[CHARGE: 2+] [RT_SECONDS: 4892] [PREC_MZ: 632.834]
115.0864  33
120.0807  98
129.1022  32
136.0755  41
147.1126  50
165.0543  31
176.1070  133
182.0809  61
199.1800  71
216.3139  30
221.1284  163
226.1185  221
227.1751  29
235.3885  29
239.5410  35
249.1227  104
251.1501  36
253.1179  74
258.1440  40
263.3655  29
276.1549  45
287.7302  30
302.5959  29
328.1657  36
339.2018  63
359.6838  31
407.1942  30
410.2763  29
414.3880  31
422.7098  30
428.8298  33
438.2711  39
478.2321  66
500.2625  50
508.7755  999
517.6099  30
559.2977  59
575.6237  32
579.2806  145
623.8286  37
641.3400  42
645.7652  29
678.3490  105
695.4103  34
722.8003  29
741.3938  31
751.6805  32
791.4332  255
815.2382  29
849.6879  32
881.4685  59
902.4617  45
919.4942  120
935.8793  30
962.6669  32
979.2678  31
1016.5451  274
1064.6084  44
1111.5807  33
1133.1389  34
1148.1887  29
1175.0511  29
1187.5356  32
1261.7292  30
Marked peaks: 120.0807 (Imm-F), 129.1022 (y1-H2O), 147.1126 (y1), 221.1284 (a2), 226.1185 (internal PQ), 249.1227 (b2), 258.1440 (y2-H2O), 276.1549 (y2), 328.1657 (b3-H2O), 339.2018 (internal PQL), 407.1942 (y3), 438.2711 (internal PQLV), 478.2321 (y4), 500.2625 (y9-NH3^2+), 508.7755 (y9^2+), 559.2977 (y10^2+), 579.2806 (y5), 623.8286 (precursor-H2O^2+), 678.3490 (y6), 791.4332 (y7), 902.4617 (y8-NH3), 919.4942 (y8), 1016.5451 (y9)
Candidates, best first:
1. FTPQLVTAMEK, confident
Mods: none
Formula: C57H93N13O17S
Matched intensity: 67%
From protein: Thioredoxin domain-containing protein (CHLRE_02g093750v5, A0A2K3E1G0)
Protein's organism: Chlamydomonas reinhardtii

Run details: The biological source of the sample is Chlamydomonas reinhardtii. Sample details: material: soluble secretome of mating gametes; extract: SDS-PAGE gel slice, tryptic digest. Protease: trypsin. Acquisition was done on Orbitrap Fusion.